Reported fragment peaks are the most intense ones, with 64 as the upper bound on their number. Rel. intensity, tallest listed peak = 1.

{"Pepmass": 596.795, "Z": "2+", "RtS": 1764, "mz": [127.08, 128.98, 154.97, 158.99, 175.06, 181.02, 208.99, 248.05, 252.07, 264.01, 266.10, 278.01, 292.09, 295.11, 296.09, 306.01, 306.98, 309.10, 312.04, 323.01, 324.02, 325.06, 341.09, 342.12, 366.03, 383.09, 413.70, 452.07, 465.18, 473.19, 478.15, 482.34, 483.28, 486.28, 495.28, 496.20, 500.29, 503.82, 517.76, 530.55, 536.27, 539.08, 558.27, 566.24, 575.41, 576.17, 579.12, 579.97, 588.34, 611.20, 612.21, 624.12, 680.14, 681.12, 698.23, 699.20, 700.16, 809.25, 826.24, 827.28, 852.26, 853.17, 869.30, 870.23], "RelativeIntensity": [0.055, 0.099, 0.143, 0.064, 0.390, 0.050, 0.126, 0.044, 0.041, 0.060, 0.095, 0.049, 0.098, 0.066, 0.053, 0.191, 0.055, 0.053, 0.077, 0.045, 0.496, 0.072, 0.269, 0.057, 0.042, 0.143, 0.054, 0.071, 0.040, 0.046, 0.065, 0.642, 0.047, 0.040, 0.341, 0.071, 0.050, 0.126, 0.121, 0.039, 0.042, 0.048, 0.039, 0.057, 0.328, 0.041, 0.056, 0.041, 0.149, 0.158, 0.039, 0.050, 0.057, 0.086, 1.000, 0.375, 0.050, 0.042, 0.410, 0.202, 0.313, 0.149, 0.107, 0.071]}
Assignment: DAHK[Carbamyl]SEVAHR
Probability correct: 90%
Runners-up: nothing close
Calculated mass: 1191.5745 Da
Share of listed intensity explained: 53%
Bonds covered: 8 of 9
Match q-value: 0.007
From protein: Albumin (ALB, P02768)
Species: Homo sapiens
Measured neutral mass: 1191.575 Da
Order not shown by the fragments: D1-A2
Matched peaks:
a2 158.99
y1 175.06
y2-17 295.11
b3-18 306.01
y2 312.04
b3 324.02
y3-17 366.03
y3 383.09
y4-17 465.18
b4-17 478.15
y4 482.34
y4 13C 483.28
b4 495.28
b4 13C 496.20
y8(2+) 503.82
y5 611.20
y5 13C 612.21
y6 698.23
y6 13C 699.20
y7 869.30
y7 13C 870.23

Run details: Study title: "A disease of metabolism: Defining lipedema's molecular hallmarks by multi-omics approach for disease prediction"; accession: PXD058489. The sample material stems from Homo sapiens. Sample conditions: run type: fraction series; material: subcutaneous adipose tissue; fraction: gel slice 1. Proteins were subjected to digestion with trypsin. These spectra were measured on Orbitrap Fusion Lumos. Low-resolution MS/MS; allow 0.5 m/z on fragment masses.